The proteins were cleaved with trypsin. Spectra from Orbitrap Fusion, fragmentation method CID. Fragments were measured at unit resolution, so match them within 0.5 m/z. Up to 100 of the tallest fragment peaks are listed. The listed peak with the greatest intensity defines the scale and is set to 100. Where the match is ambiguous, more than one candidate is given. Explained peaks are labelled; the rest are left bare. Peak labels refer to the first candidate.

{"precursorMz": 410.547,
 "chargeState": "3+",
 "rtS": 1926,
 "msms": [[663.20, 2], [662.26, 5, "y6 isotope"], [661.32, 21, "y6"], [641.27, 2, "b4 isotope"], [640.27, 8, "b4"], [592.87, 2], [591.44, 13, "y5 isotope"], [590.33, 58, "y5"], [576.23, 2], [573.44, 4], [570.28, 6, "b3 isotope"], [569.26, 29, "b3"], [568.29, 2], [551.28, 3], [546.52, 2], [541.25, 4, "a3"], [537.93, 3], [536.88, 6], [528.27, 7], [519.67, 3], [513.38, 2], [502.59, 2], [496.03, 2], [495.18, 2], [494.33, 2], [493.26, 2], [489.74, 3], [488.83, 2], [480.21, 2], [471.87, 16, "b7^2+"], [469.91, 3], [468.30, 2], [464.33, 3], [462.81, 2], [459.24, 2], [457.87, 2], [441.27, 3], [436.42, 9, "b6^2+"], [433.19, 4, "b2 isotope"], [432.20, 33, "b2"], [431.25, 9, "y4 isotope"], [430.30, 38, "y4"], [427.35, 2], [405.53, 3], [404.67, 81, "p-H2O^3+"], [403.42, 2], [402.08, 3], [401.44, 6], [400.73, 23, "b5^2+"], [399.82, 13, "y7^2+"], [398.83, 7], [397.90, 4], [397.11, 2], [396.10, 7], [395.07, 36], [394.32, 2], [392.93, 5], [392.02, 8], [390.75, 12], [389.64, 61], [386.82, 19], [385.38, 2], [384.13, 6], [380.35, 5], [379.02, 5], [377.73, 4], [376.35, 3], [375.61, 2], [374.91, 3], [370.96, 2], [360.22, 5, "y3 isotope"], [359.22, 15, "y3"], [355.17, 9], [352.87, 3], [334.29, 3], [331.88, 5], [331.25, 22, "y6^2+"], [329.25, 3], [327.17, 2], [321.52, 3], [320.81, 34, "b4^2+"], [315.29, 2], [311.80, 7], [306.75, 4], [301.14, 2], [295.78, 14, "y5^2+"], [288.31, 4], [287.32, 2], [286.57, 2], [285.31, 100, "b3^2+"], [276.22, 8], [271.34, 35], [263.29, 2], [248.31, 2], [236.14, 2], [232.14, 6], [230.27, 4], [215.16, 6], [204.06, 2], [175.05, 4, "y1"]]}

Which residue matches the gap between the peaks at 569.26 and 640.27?
Gap 71.01: alanine (A), residue mass 71.04.

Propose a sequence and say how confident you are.
[+229.1629]-SDHAC[+57.0215]AAIR
Probability correct: 0.99

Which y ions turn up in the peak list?
y1, y3, y4, y5, y6 and y7.

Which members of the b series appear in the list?
b2, b3, b4, b5, b6 and b7.